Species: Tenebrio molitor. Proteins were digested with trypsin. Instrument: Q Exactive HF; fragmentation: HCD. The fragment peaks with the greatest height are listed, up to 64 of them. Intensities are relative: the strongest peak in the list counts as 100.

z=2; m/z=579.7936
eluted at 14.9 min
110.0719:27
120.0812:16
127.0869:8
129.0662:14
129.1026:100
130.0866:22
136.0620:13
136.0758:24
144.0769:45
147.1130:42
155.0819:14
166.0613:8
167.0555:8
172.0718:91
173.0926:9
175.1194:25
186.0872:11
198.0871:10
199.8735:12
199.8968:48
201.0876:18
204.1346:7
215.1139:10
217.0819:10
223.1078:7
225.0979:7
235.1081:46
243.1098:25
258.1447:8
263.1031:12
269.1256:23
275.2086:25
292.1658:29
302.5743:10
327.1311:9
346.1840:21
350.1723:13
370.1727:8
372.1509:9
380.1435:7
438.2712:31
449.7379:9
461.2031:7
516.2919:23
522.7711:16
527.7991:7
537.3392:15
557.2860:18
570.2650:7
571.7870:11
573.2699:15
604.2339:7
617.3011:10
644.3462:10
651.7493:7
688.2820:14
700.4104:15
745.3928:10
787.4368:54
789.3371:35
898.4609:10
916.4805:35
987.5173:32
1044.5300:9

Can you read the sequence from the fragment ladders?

From precursor m/z 579.7936 and charge 2+, the neutral mass comes to 1157.573 Da.

For the y series, read from the C-terminus and start from water plus a proton (19.018):
y1 147.1130: +128.0952 = K
y2 275.2086: +128.0956 = K
y3 438.2712: +163.0626 = Y
y4 537.3392: +99.0680 = V
y5 700.4104: +163.0712 = Y
y6 787.4368: +87.0264 = S
y7 916.4805: +129.0437 = E
y8 987.5173: +71.0368 = A
y9 1044.5300: +57.0127 = G
Difference between MH+ and the last y ion: 114.05 = G with the terminal +57.02

We read the b series from the N-terminus, starting from a proton (1.007):
b2 172.0718: +171.0645 = maybe G + N; order not shown
b3 243.1098: +71.0380 = A
b4 372.1509: +129.0411 = E

Assigned peptide [Carbamidomethyl]-GGAESYVYKK, theoretical mass 1157.572 Da.

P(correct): 85%
Matched peaks: 129.1026 = y1-18; 172.0718 = b2; 787.4368 = y6; 144.0769 = a2; 147.1130 = y1; 916.4805 = y7; 987.5173 = y8; 438.2712 = y3; 292.1658 = internal-YK; 243.1098 = b3; 275.2086 = y2; 136.0758 = Y immonium; 130.0866 = y1-17; 201.0876 = internal-AE; 522.7711 = y9(2+); 537.3392 = y4; 700.4104 = y5; 129.0662 = internal-GA; 350.1723 = internal-SYV; 898.4609 = y7-18; 217.0819 = internal-ES; 215.1139 = a3; 1044.5300 = y9; 449.7379 = y7-18(2+); 372.1509 = b4; 173.0926 = internal-AE-28; 604.2339 = b6-18; 225.0979 = b3-18; 380.1435 = internal-ESY